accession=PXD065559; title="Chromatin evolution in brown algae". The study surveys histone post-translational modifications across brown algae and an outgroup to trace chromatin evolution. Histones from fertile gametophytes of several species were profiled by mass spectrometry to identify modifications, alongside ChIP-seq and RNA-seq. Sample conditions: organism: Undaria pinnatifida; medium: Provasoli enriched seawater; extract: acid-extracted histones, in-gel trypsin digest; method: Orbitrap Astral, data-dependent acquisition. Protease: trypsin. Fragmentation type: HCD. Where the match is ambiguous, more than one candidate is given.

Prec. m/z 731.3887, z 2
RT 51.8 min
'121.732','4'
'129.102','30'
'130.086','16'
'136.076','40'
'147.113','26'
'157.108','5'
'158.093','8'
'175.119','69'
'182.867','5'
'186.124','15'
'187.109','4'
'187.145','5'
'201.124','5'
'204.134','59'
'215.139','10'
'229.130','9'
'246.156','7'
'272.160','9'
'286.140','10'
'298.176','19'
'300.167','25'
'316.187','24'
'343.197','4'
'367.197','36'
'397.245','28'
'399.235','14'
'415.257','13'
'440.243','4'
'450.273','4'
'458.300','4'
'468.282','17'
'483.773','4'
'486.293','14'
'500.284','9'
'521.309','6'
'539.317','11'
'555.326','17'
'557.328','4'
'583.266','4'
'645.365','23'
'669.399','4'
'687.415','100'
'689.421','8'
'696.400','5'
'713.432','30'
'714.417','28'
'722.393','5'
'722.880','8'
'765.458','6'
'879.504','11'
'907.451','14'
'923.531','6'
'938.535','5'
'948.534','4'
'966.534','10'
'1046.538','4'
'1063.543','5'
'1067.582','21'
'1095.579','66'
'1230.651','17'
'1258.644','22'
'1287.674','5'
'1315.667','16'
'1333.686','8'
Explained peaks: 129.102 = y1-H2O, 130.086 = y1-NH3, 136.076 = immonium Y, 147.113 = y1, 186.124 = y2-H2O, 187.109 = y2-NH3, 204.134 = y2, 286.140 = b3, 367.197 = y3, 483.773 = b9++, 555.326 = b5, 583.266 = y5, 645.365 = y11++, 722.880 = prec-NH3++, 765.458 = b7, 879.504 = b8, 907.451 = y8, 938.535 = a9, 948.534 = b9-H2O, 966.534 = b9, 1067.582 = a10, 1095.579 = b10, 1230.651 = a11, 1258.644 = b11, 1287.674 = a12, 1315.667 = b12
Match: GDILRPLNSEYGK, 99%
Modifications: none | Precursor error: +0.3 ppm | Bond coverage: 9 of 12 | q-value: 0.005 | Precursor neutral mass: 1460.763 Da